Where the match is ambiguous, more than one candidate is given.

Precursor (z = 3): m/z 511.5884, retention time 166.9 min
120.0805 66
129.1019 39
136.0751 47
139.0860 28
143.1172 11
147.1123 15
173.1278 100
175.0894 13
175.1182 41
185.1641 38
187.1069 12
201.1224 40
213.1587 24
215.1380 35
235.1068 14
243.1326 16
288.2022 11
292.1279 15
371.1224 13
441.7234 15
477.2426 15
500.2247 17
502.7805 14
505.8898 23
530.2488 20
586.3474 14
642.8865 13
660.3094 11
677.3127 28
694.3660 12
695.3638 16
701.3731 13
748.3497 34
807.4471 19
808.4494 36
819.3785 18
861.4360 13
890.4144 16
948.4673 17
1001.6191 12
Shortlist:
- LEGDVASLAFSMHR (confidence 99%)
PTMs: none
Elemental formula: C66H105N19O21S
Precursor mass error: -1.3 ppm
Neutral mass: 1531.743 Da
Residues the ladder does not order: L1-E2, G3-A6, S11-H13
Identified fragments:
175.1182: y1 +R
530.2488: y4 +SMH
677.3127: y5 +F
748.3497: y6 +A
861.4360: y7 +L
948.4673: y8 +S
243.1326: b2 +LE
215.1380: a2
120.0805: immonium F

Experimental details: Conditions of this sample: organism: Synechococcus; treatment: cyanophage infection. Proteins were proteolysed with trypsin. The instrument in this experiment was Q Exactive; ions were fragmented by HCD.